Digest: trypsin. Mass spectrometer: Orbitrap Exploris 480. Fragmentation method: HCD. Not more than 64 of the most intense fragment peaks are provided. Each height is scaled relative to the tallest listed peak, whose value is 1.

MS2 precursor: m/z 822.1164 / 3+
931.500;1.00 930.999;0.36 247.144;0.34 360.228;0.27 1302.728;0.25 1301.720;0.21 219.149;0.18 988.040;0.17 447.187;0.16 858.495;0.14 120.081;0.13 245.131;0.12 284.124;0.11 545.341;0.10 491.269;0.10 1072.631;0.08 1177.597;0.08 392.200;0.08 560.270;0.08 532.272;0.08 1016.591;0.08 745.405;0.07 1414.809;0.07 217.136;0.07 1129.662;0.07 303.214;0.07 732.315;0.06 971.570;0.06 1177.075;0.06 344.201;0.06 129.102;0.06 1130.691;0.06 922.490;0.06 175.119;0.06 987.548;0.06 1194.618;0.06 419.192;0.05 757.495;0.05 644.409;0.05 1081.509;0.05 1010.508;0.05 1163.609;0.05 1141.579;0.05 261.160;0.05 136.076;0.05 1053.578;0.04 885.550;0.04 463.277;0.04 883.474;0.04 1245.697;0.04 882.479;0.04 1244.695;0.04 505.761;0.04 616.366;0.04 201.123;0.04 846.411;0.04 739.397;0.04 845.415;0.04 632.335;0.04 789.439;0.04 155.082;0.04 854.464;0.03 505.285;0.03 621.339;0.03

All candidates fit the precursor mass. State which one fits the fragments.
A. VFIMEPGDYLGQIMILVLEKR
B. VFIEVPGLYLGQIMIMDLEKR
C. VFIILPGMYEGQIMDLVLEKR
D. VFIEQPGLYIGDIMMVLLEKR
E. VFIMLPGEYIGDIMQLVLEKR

Choice E, VFIMLPGEYIGDIMQLVLEKR.

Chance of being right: 99%
Explained peaks: 175.119 y1, 303.214 y2, 545.341 y4, 644.409 y5, 757.495 y6, 885.550 y7, 1016.591 y8, 1244.695 y10, 1301.720 y11, 1414.809 y12, 789.439 y13^2, 882.479 y15^2, 930.999 y16^2, 987.548 y17^2, 247.144 b2, 360.228 b3, 491.269 b4, 1163.609 b10, 922.490 y16-17^2, 219.149 a2, 463.277 a4, 155.082 internal-PG, 217.136 internal-IM-28, 245.131 internal-IM, 261.160 internal-FI, 284.124 internal-PGE, 392.200 internal-FIM, 447.187 internal-PGEY, 505.285 internal-FIML, 560.270 internal-PGEYI, 120.081 immonium F, 136.076 immonium Y, 1245.697 y10 isotope, 1302.728 y11 isotope